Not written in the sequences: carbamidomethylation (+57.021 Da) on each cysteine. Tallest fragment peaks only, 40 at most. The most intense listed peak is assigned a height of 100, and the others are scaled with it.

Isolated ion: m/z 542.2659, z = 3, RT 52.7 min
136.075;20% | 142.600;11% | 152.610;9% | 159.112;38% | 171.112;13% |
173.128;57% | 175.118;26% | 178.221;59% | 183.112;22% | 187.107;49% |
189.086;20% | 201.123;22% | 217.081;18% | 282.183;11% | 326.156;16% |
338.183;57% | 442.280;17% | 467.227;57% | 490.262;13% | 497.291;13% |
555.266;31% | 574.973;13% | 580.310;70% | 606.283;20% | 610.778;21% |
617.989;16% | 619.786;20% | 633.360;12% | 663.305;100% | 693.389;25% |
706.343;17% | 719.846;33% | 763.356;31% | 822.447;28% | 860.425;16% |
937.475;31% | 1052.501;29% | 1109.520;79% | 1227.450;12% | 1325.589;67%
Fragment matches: 175.12 -> y1, 338.18 -> y2, 467.23 -> y3, 580.31 -> y4, 822.45 -> y5, 937.48 -> y6, 1052.50 -> y7, 1109.52 -> y8, 555.27 -> y8(2+), 619.79 -> y9(2+), 1325.59 -> y10, 663.31 -> y10(2+), 719.85 -> y11(2+), 763.36 -> y12(2+), 187.11 -> b2, 610.78 -> y9-H2O(2+), 282.18 -> b3-H2O, 159.11 -> a2, 173.13 -> internal SI-CO, 183.11 -> internal SI-H2O, 189.09 -> internal SE-CO, 201.12 -> internal SI, 217.08 -> internal SE, 136.08 -> imm. Y
Top hit: VSISEGDDK[+114.0429]IEYR (near certain)
Mods: a diglycine remnant of ubiquitin on K9
Formula: C68H109N19O27
Explained intensity: 77%
Bond coverage: 12 of 12
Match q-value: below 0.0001
Protein's organism: Homo sapiens
Neutral mass: 1623.776 Da
Residues the ladder does not order: none

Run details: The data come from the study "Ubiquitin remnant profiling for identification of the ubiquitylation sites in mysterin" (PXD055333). Taxon: Homo sapiens. Recorded for this sample: strain: HEK293T; material: cells; genotype: mysterin RING finger mutant (H4014N) overexpression; extract: K-ε-GG ubiquitin remnant peptide enrichment. enzyme=trypsin. For these measurements the instrument was Orbitrap Fusion Lumos and fragmentation was done by HCD.